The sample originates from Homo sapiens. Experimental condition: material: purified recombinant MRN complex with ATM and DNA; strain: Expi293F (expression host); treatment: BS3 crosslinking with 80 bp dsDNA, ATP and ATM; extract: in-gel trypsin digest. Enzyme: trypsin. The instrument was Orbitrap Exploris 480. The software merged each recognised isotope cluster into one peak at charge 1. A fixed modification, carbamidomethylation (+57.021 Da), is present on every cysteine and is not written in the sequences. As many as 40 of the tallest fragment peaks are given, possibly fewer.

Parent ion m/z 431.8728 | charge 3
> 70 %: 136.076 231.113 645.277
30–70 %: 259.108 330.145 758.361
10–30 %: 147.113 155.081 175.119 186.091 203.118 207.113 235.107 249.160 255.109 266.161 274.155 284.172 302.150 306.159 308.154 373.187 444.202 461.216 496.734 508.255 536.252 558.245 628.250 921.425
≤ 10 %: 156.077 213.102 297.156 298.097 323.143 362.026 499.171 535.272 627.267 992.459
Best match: AT(-18.01)FAYISNCHK
Estimated confidence: high, 85%
Elemental formula: C58H84N16O16S | Calculated monoisotopic mass: 1292.5972 Da | Error: -0.5 ppm | Matched intensity: 76%
Marked peaks: imm. Y 136.076 | y_1 147.113 | b_2 155.081 | internal T(-18.01)F-CO 203.118 | internal AY-CO 207.113 | internal T(-18.01)F-H2O 213.102 | internal T(-18.01)F 231.113 | internal AY 235.107 | y_2-H2O 266.161 | a_3 274.155 | y_2 284.172 | internal CH 298.097 | b_3 302.150 | y_5^2+ 323.143 | b_4 373.187 | y_3 444.202 | y_7^2+ 461.216 | y_8^2+ 496.734 | internal SNCH 499.171 | a_5 508.255 | b_5 536.252 | y_4 558.245 | y_5-H2O 627.267 | y_5-NH3 628.250 | y_5 645.277 | y_6 758.361 | y_7 921.425 | y_8 992.459